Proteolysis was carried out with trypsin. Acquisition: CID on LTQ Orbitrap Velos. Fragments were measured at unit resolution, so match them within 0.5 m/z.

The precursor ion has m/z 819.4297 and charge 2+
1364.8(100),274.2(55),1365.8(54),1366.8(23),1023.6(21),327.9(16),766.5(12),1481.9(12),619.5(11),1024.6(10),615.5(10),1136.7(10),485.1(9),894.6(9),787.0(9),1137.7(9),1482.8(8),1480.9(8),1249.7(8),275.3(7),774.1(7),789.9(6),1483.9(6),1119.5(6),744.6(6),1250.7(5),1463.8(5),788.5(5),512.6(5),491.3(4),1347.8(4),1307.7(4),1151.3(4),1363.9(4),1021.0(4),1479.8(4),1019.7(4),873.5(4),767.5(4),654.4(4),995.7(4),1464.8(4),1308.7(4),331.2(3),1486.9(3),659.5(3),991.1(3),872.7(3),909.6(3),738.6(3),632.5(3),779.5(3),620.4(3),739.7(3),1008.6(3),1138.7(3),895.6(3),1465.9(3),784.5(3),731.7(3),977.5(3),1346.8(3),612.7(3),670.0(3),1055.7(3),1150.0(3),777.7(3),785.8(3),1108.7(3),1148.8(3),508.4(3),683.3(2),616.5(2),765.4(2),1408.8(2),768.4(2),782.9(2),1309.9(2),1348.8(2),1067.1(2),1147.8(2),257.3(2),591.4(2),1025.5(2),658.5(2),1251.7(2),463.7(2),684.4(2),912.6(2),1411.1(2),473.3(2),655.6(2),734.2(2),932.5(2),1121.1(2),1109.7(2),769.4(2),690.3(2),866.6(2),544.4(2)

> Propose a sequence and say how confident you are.
[TMT6plex]-TC[Carbamidomethyl]QFQELLDVR, 99%

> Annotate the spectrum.
274.2 y2, 615.5 y5, 744.6 y6, 872.7 y7, 1019.7 y8, 1147.8 y9, 1307.7 y10, 491.3 b2, 619.5 b3, 766.5 b4, 894.6 b5, 1023.6 b6, 1136.7 b7, 1249.7 b8, 1364.8 b9, 1463.8 b10, 257.3 y2-NH3, 473.3 b2-H2O, 1346.8 b9-H2O, 1347.8 b9-NH3, 591.4 a3, 738.6 a4, 866.6 a5, 1108.7 a7, 616.5 y5 iso1, 620.4 b3 iso1, 767.5 b4 iso1, 895.6 b5 iso1, 1024.6 b6 iso1, 1137.7 b7 iso1, 1250.7 b8 iso1, 1308.7 y10 iso1, 1348.8 b9-NH3 iso1, 1365.8 b9 iso1, 1464.8 b10 iso1

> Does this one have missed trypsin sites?
It has none.

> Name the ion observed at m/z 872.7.
Peak at m/z 872.7, assigned y7: the last 7 residues (QELLDVR), charge 1+.